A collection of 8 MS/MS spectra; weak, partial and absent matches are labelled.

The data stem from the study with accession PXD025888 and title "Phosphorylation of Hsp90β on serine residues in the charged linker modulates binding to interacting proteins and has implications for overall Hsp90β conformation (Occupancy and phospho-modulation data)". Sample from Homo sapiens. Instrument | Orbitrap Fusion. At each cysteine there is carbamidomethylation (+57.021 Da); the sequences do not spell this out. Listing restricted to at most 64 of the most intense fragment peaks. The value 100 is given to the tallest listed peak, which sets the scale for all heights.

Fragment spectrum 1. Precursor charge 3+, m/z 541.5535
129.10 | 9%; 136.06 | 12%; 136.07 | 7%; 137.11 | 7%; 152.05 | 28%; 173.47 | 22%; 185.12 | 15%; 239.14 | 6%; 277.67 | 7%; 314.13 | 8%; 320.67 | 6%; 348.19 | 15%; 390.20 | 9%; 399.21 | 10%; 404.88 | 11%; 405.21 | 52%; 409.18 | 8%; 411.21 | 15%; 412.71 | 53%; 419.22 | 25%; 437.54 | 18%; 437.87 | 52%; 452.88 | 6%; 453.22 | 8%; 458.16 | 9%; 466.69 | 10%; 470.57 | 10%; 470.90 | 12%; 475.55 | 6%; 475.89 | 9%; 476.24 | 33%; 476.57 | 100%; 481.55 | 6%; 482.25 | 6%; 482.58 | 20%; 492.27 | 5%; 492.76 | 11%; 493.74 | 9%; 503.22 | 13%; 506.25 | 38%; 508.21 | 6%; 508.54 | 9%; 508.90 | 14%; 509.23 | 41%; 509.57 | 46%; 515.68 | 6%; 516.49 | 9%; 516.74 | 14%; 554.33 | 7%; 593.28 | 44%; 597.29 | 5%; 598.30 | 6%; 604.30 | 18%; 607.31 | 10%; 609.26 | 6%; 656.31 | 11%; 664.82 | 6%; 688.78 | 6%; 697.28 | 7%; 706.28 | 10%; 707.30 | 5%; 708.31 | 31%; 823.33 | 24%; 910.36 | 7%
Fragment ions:
ion	m/z
y5	593.28
y4	506.25
y6	708.31
y3	419.22
y7	823.33
y2	348.19
y1	185.12
y13-H3PO4++	706.28
b9-H3PO4++	466.69
b8++	458.16
b8-H3PO4++	409.18
y8	910.36
immonium Y	136.07
b9++	515.68
Match: IGHHS[Phospho]TSDDSSAYR[Label:13C(6)15N(4)] (0.85); IGHHST[Phospho]SDDSSAYR[Label:13C(6)15N(4)] (0.10)
Too few site-determining ions to place the modification firmly.

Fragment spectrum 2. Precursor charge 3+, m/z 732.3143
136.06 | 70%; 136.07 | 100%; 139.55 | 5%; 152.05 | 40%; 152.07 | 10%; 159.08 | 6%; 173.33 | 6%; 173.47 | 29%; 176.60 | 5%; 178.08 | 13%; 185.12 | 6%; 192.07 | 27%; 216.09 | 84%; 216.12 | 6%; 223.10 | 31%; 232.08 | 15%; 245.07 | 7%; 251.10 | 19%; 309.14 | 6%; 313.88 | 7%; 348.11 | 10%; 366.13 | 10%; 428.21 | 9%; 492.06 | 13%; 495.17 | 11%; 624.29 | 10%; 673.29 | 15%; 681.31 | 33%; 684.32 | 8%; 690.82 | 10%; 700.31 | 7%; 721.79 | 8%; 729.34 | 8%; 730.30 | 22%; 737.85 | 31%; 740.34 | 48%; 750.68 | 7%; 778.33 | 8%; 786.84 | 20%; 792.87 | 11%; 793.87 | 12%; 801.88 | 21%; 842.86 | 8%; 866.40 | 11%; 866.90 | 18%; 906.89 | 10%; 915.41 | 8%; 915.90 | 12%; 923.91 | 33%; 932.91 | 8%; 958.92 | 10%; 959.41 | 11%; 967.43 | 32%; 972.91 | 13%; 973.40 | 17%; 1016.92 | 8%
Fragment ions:
ion	m/z
immonium Y	136.07
y6	740.34
y12-H3PO4++	681.31
y16-H3PO4++	923.91
y17-H3PO4++	967.43
y13-H3PO4++	737.85
a2	223.10
y12++	730.30
y14-H3PO4++	801.88
y13++	786.84
b2	251.10
y15-H3PO4++ 13C	866.90
y16++ 13C	973.40
y11++	673.29
y16++	972.91
y15++ 13C	915.90
y15-H3PO4++	866.40
b4	495.17
y15-NH3++	906.89
y11-H3PO4++	624.29
b3-H2O	348.11
b3	366.13
y3	428.21
y12-NH3++	721.79
y15++	915.41
y13-NH3++	778.33
internal DE	245.07
y1	185.12
Match: YSDEQLNSGR[Label:13C(6)15N(4)]QS[Phospho]PSQNER[Label:13C(6)15N(4)] (0.85); YSDEQLNS[Phospho]GR[Label:13C(6)15N(4)]QSPSQNER[Label:13C(6)15N(4)] (0.15)
Too few site-determining ions to place the modification firmly.

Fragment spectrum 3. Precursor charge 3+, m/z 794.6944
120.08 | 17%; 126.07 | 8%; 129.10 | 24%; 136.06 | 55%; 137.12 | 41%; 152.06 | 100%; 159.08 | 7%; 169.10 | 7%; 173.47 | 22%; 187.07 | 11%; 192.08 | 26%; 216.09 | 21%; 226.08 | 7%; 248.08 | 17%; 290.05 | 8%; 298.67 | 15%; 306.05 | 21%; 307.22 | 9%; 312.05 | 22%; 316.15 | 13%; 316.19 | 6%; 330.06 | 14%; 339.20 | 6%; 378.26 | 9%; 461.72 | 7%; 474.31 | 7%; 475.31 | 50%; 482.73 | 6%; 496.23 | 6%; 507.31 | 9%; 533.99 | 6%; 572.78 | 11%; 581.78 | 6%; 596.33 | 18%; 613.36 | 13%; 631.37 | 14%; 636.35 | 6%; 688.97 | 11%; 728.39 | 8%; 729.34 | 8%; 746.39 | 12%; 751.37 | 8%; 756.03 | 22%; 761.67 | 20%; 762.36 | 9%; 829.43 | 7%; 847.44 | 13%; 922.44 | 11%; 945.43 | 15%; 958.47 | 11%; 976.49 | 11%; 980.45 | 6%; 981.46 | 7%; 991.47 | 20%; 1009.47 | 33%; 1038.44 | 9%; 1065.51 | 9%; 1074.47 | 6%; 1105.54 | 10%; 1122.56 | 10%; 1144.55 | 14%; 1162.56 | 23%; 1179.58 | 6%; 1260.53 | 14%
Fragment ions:
ion	m/z
y4	475.31
y1-H2O	137.12
b10	1009.47
b12-NH3	1162.56
b10-H2O	991.47
y8	945.43
y11	1260.53
y6-H3PO4	631.37
y8-H3PO4	847.44
y7-H3PO4	746.39
y9-H3PO4	976.49
b9	922.44
b11	1122.56
b11-NH3	1105.54
b5	507.31
b3	307.22
b21-H3PO4++	1065.51
y19++	1038.44
b4	378.26
y6	729.34
b7	751.37
b9++	461.72
y6-H3PO4++	316.19
b10-H2O++	496.23
b12	1179.58
b6	636.35
y9	1074.47
b12-NH3++	581.78
Match: K[Label:13C(6)15N(2)]AVAEEDNGSIGEETDSS[Phospho]PGR[Label:13C(6)15N(4)]K[Label:13C(6)15N(2)] (0.85); K[Label:13C(6)15N(2)]AVAEEDNGSIGEETDS[Phospho]SPGR[Label:13C(6)15N(4)]K[Label:13C(6)15N(2)] (0.15)
Too few site-determining ions to place the modification firmly.

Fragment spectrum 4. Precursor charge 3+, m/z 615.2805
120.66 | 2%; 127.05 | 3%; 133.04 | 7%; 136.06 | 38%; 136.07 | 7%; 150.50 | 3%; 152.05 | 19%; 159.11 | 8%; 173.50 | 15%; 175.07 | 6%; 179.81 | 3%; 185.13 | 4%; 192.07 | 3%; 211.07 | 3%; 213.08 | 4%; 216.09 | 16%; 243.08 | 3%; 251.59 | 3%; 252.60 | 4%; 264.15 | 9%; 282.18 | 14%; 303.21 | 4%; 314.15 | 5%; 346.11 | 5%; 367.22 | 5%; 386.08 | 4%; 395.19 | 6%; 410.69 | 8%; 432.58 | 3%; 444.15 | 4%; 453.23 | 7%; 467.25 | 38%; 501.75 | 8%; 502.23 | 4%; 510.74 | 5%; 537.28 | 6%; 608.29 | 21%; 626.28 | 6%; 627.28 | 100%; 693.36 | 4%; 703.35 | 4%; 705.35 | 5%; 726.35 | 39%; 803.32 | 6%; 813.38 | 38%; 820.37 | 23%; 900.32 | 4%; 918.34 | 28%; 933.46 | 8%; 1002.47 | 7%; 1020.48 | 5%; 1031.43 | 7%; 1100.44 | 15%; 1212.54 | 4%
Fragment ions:
ion	m/z
y5	627.28
y6	726.35
y7	813.38
y4	467.25
b8	918.34
b8-H3PO4	820.37
b6-H3PO4	608.29
b10-H2O	1100.44
y2	282.18
b8-H3PO4++	410.69
b9	1031.43
immonium C(cam)	133.04
b7	803.32
a2	175.07
y5++	314.15
b10-H3PO4++	510.74
internal CGQ	346.11
b10-H3PO4	1020.48
y1	185.13
internal PD	213.08
Match: DSGR[Label:13C(6)15N(4)]LS[Phospho]PDLSVCGQPR[Label:13C(6)15N(4)] (0.85); DS[Phospho]GR[Label:13C(6)15N(4)]LSPDLSVCGQPR[Label:13C(6)15N(4)] (0.15)
Too few site-determining ions to place the modification firmly.

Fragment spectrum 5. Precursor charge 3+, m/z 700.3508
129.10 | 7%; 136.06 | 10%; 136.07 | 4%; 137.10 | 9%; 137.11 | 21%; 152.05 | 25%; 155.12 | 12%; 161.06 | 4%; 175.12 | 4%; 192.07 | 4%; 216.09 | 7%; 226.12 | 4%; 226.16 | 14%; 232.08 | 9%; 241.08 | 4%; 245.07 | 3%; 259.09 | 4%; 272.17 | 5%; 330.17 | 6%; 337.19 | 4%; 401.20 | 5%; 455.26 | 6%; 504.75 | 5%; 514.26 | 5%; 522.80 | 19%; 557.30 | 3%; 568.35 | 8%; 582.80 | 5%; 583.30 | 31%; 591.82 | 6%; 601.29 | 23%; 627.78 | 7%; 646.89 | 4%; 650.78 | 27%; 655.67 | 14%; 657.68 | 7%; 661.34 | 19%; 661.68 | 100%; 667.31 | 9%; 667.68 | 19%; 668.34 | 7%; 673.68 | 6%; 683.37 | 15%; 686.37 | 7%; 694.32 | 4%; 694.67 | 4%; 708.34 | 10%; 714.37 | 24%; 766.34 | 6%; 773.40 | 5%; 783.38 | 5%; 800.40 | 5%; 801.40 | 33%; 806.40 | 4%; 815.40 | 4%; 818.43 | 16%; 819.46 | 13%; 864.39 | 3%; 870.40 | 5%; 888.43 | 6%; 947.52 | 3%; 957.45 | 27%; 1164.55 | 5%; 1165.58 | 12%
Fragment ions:
ion	m/z
b7	801.40
b9-H3PO4	957.45
b6	714.37
b5	601.29
y1-H2O	137.11
y9++	522.80
prec-H3PO4+++	667.68
y6	683.37
y2	226.16
y1	155.12
y5	568.35
a6	686.37
b13++	766.34
y4	455.26
b2	330.17
b8	888.43
b7-H2O	783.38
a7	773.40
b4	514.26
b7++	401.20
internal PQ	226.12
y3-NH3	337.19
prec-NH3+++	694.67
immonium Y	136.07
b15-H2O++	864.39
y10-H3PO4++	557.30
Match: R[Label:13C(6)15N(4)]YPSSISSS[Phospho]PQK[Label:13C(6)15N(2)]DLTQAK[Label:13C(6)15N(2)] (0.98)

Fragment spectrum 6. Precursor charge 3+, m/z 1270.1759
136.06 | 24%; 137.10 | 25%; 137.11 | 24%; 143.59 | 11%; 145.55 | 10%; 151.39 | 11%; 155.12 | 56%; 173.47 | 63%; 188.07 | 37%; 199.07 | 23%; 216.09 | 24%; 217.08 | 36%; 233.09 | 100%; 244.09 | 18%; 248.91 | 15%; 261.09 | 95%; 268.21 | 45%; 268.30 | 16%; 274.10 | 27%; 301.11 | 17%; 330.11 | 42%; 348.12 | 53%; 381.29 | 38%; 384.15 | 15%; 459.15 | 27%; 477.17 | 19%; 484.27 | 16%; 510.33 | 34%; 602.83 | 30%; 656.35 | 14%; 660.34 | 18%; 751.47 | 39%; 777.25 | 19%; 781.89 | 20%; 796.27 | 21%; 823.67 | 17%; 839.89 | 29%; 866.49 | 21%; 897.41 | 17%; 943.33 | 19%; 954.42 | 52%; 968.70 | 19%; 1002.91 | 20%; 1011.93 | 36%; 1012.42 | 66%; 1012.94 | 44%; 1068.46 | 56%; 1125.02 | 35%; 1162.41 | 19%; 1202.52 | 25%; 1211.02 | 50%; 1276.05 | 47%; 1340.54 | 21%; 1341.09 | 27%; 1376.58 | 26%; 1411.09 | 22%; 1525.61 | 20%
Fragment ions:
ion	m/z
a2	233.09
b2	261.09
y18++	1068.46
y1	155.12
b3	348.12
y16++	954.42
y21++	1211.02
y2	268.21
b3-H2O	330.11
y6	751.47
y3	381.29
internal ES	217.08
y17++	1011.93
y19++	1125.02
y4	510.33
y10++	602.83
b4-H2O	459.15
internal SEG	274.10
y21-NH3++	1202.52
y1-H2O	137.11
internal ES-H2O	199.07
y7	866.49
y17-H2O++	1002.91
y13++	781.89
b4	477.17
b8	777.25
y11++	660.34
internal NE	244.09
internal GGAD	301.11
internal QLEL	484.27
Match: MESEGGADDS[Phospho]AEEGDLLDDDDNEDR[Label:13C(6)15N(4)]GDDQLELIK[Label:13C(6)15N(2)] (0.95)

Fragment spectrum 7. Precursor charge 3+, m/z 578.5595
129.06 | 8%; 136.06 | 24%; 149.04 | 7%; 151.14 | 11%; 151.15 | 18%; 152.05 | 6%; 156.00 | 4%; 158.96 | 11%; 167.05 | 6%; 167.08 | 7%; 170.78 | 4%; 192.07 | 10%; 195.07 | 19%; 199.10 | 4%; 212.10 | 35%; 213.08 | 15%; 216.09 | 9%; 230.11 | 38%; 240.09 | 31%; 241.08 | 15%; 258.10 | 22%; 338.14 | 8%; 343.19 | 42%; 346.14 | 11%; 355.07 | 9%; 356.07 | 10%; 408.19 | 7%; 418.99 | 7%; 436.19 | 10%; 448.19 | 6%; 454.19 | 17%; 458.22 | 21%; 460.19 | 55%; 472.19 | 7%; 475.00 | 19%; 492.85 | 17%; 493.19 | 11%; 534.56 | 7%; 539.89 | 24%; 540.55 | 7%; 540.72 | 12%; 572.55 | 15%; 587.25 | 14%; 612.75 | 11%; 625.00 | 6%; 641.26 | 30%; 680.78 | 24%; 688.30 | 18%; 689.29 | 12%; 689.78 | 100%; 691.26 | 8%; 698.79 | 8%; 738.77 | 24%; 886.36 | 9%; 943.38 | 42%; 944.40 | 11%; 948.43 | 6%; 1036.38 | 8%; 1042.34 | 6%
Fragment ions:
ion	m/z
y14-H3PO4++	689.78
y3	343.19
y9-H3PO4	943.38
a2	230.11
internal PGG	212.10
b2-H2O	240.09
y13-H3PO4++	641.26
y14++	738.77
b2	258.10
y4	458.22
y6	688.30
y14+++	492.85
prec-H2O+++	572.55
b2-NH3	241.08
y5	587.25
y10-H3PO4++	540.72
y12-H3PO4++	612.75
internal PGGSH	436.19
y8-H3PO4	886.36
y9-H3PO4++	472.19
Match: QEPGGSHGS[Phospho]ETEDTGR[Label:13C(6)15N(4)] (0.98)

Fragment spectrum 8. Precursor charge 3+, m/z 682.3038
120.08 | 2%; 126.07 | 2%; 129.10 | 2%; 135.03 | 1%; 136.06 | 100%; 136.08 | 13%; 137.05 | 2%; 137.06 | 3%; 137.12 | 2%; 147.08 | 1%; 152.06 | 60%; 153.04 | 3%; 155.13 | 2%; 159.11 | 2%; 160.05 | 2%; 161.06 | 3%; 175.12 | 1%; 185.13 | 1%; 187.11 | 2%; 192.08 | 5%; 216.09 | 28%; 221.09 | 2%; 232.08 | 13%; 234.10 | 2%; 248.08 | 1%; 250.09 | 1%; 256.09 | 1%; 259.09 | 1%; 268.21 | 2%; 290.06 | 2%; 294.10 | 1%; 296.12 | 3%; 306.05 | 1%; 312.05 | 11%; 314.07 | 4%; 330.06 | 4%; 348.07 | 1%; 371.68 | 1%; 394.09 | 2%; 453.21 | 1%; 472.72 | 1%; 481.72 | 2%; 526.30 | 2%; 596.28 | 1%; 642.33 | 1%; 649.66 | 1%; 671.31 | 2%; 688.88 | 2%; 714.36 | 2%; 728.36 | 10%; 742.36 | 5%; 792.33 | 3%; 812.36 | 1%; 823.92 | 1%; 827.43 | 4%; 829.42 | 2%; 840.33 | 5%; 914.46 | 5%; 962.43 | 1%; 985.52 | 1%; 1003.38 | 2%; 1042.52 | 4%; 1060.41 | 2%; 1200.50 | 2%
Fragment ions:
ion	m/z
immonium Y	136.08
y6	728.36
y8	914.46
b7	840.33
b7-H3PO4	742.36
y7	827.43
y10	1042.52
y4	526.30
y1-H2O	137.12
y1	155.13
y2	268.21
b8	1003.38
b9	1060.41
b9-H3PO4++	481.72
b6-H3PO4	671.31
b11-H2O	1200.50
prec-H3PO4+++	649.66
b9-H3PO4	962.43
b8-H3PO4++	453.21
b7-H3PO4++	371.68
Match: SQR[Label:13C(6)15N(4)]YS[Phospho]GAYGASVSDEELK[Label:13C(6)15N(2)] (0.50); S[Phospho]QR[Label:13C(6)15N(4)]YSGAYGASVSDEELK[Label:13C(6)15N(2)] (0.45)
Too few site-determining ions to place the modification firmly.